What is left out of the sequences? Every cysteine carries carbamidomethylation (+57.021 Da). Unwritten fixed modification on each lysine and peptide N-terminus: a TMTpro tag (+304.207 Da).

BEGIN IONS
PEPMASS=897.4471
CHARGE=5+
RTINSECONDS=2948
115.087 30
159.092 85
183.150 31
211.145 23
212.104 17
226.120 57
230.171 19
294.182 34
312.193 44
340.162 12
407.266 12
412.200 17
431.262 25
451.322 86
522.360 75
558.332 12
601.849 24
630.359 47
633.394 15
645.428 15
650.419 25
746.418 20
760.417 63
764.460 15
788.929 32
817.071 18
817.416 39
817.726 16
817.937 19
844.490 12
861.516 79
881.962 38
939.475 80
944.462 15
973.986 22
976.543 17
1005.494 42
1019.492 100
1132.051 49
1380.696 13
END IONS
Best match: KFCASGPYGGEDCPQWMVPITISTSEDPNQAK - high
Chemical formula: C178[13C]21H307N43[15N]6O61S3
Monoisotopic mass: 4482.2116 Da
Precursor error: -2.8 ppm
From protein: Puromycin-sensitive aminopeptidase (Npepps, Q11011)
Position in protein: 526-557
Protein's organism: Mus musculus
Explained peaks: 159.09 = imm(W), 183.15 = int(PI-CO), 211.15 = int(PI), 212.10 = int(PN), 226.12 = int(PQ), 294.18 = int(PIT-H2O), 312.19 = int(PIT), 340.16 = int(PNQ), 412.20 = int(PQW), 431.26 = y5(2+), 451.32 = y1, 522.36 = y2, 558.33 = b4(2+), 601.85 = b5(2+), 630.36 = b6(2+), 633.39 = y3-NH3, 650.42 = y3, 760.42 = b8(2+), 764.46 = y4, 788.93 = b9(2+), 844.49 = y5-NH3, 861.52 = y5, 881.96 = b11(2+), 939.48 = b12(2+), 976.54 = y6, 1019.49 = b13(2+), 1132.05 = b15(2+), 1380.70 = y10

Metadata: The sample was prepared from Mus musculus. Sample conditions: material: medial prefrontal cortex. Cleavage enzyme: trypsin. Data acquired on Orbitrap Fusion Lumos.